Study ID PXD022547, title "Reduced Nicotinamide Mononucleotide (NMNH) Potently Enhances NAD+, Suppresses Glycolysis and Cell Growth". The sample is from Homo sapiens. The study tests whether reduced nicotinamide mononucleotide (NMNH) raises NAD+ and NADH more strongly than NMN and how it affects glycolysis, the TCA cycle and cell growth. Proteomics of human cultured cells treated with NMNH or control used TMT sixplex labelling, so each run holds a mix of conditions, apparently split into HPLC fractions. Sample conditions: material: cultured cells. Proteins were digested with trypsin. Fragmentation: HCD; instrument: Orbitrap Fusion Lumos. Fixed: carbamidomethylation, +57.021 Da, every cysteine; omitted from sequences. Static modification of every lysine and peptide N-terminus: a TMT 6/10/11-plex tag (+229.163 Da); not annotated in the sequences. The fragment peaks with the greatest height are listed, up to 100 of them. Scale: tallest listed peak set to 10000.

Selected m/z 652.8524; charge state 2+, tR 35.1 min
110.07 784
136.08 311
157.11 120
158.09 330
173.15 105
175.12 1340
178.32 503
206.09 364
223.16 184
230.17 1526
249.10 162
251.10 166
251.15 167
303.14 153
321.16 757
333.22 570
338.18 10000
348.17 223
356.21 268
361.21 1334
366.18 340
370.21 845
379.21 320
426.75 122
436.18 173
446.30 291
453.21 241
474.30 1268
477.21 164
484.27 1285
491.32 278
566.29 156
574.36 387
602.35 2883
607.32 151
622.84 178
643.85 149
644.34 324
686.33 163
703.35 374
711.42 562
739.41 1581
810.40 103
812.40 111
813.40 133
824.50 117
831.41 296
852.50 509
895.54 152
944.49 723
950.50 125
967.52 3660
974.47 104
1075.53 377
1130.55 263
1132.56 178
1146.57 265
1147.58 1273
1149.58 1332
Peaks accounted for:
175.12: y1 +R
338.18: y2 +Y
453.21: y3 +D
566.29: y4 +I
703.35: y5 +H
831.41: y6 +Q
944.49: y7 +L
361.21: b1 +M
474.30: b2 +L
602.35: b3 +Q
739.41: b4 +H
370.21: b4++
852.50: b5 +I
426.75: b5++
967.52: b6 +D
484.27: b6++
157.11: y1-H2O
158.09: y1-NH3
321.16: y2-NH3
436.18: y3-NH3
686.33: y5-NH3
813.40: y6-H2O
950.50: b6-NH3
333.22: a1
446.30: a2
574.36: a3
711.42: a4
824.50: a5
643.85: parent-H2O++
644.34: parent-NH3++
223.16: internal HI-CO
251.15: internal HI
366.18: internal HID
379.21: internal LQH
110.07: immonium H
136.08: immonium Y
230.17: intact tag
Best candidate: MLQHIDYR
Assignment confidence: 99%
Chemical formula: C55[13C]4H94N15[15N]O15S; Precursor error: -0.6 ppm